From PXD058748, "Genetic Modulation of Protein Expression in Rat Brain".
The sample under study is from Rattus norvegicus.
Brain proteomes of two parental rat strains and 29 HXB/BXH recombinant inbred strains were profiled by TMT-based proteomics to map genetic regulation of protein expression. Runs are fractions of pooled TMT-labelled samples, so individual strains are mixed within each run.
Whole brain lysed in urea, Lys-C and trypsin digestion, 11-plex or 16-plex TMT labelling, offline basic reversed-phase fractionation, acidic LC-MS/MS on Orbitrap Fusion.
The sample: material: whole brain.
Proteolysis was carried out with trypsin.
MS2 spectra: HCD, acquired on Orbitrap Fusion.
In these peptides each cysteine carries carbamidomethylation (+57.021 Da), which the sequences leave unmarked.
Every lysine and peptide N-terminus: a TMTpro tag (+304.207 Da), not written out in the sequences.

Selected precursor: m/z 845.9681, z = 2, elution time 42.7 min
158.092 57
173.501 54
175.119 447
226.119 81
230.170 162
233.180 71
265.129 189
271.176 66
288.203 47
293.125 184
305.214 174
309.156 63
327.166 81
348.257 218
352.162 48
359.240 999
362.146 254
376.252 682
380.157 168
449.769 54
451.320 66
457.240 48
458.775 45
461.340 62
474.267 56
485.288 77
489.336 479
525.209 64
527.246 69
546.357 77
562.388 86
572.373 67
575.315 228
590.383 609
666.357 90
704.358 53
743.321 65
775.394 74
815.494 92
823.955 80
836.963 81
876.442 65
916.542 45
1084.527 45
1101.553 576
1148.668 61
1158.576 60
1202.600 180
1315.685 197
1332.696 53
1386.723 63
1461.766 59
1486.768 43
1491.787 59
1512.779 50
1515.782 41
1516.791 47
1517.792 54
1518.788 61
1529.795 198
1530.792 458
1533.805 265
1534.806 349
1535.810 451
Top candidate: ALTPQTAETDAIR, confident, 99%
Mods: only the fixed ones
Monoisotopic mass: 1689.9222 Da
Precursor error: -0.3 ppm
Explained intensity: 60%
Bonds covered: 11 of 12
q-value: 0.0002
Stretches of unproven order: P4-Q5
Peaks accounted for: 359.240 -> y3+, 376.252 -> b1+, 590.383 -> b3+, 1101.553 -> y10+, 489.336 -> b2+, 175.119 -> y1+, 575.315 -> y5+, 348.257 -> a1+, 1315.685 -> y12+, 1202.600 -> y11+, 305.214 -> intact tag, 815.494 -> b5+, 562.388 -> a3+, 836.963 -> p-H2O++, 226.119 -> int(PQ), 327.166 -> int(TPQ), 775.394 -> y7+, 527.246 -> int(PQTAE), 572.373 -> b3-H2O+, 271.176 -> y2-NH3+, 876.442 -> y8+, 309.156 -> int(TPQ-H2O), 461.340 -> a2+, 158.092 -> y1-NH3+, 474.267 -> y4+, 1332.696 -> b10+, 704.358 -> y6+, 457.240 -> y4-NH3+, 288.203 -> y2+, 916.542 -> b6+, 1084.527 -> y10-NH3+